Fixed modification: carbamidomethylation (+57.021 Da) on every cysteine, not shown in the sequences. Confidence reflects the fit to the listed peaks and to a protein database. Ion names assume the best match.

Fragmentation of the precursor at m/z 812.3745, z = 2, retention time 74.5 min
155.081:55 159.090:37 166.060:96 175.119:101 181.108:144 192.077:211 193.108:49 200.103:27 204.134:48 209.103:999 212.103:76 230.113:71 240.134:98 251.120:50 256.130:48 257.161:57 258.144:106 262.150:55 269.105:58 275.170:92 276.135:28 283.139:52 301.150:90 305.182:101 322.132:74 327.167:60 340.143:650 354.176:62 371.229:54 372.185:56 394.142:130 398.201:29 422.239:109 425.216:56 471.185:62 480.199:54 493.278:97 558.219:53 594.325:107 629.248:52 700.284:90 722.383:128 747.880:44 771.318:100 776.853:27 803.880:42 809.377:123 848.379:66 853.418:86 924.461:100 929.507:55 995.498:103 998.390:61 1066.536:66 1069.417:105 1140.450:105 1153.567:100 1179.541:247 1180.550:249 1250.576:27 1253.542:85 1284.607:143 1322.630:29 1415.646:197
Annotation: y2 +QK 275.170, y3 +F 422.239, y4 +A 493.278, y5 +T 594.325, y7 +GA 722.383, y8 +M 853.418, y9 +A 924.461, y10 +A 995.498, y11 +A 1066.536, y12 +S 1153.567, y13 +M 1284.607, y14 +M 1415.646, y15^2 +H 776.853, b2 +AH 209.103, b3 +M 340.143, b4 +M 471.185, b5 +S 558.219, b6 +A 629.248, b7 +A 700.284, b8 +A 771.318, b10^2 +MG 480.199, y2-H2O 257.161, y2-NH3 258.144, b3-H2O 322.132, a2 181.108, int(HM) 269.105, int(FQ) 276.135
Ranking:
  AHMMSAAAMGATAFQK, probability 0.99
Theoretical neutral mass: 1622.7367 Da
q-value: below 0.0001
Precursor neutral mass: 1622.734 Da
Probably co-isolated: ATGAAAPSWPYSDTAR (2+), giving y1 175.119, b3 230.113, b4 301.150, b5 372.185, y7 809.377, y10 1179.541, y11 1250.576

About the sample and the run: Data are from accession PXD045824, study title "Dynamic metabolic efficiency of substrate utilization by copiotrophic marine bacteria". Species listed for the study: Alteromonas macleodii and Ruegeria pomeroyi DSS-3. Experimental condition: strain: DSS-3; material: cells; medium: acetate. Digestion enzyme: trypsin. The instrument was Orbitrap Fusion.